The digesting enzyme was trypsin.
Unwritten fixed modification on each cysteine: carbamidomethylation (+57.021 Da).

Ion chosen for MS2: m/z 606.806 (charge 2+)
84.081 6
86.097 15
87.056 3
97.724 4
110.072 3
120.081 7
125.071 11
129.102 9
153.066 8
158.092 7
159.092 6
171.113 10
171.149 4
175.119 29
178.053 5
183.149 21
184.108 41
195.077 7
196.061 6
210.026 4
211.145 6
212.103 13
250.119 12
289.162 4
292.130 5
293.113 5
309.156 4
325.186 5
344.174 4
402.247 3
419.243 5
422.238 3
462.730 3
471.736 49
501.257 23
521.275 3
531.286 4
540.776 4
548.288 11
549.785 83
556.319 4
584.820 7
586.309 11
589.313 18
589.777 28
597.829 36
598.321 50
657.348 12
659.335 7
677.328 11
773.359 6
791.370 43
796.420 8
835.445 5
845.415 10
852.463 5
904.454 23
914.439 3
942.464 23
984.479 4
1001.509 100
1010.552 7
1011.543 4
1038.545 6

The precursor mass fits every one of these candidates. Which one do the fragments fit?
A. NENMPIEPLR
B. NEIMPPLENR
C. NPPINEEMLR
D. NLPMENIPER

Choose C, NPPINEEMLR.

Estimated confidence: almost certain, 99%
Explained peaks: y1 (175.119), y3 (419.243), y4 (548.288), y5 (677.328), y6 (791.370), y7 (904.454), y8 (1001.509), y8 2+ (501.257), y9 2+ (549.785), b2 (212.103), b3 (309.156), b4 (422.238), y1-NH3 (158.092), y6-H2O (773.359), y8-NH3 (984.479), y9-H2O 2+ (540.776), b2-NH3 (195.077), b3-NH3 (292.130), a1 (87.056), a2 (184.108), int(PI-CO) (183.149), int(PI) (211.145), int(PIN) (325.186), imm. L/I (86.097)
Further peaks fit a co-eluting peptide: QGTIRAPQWR [z=2] - b5 (556.319), y4 (586.309), y5 (657.348), b8 (852.463), b9 (1038.545)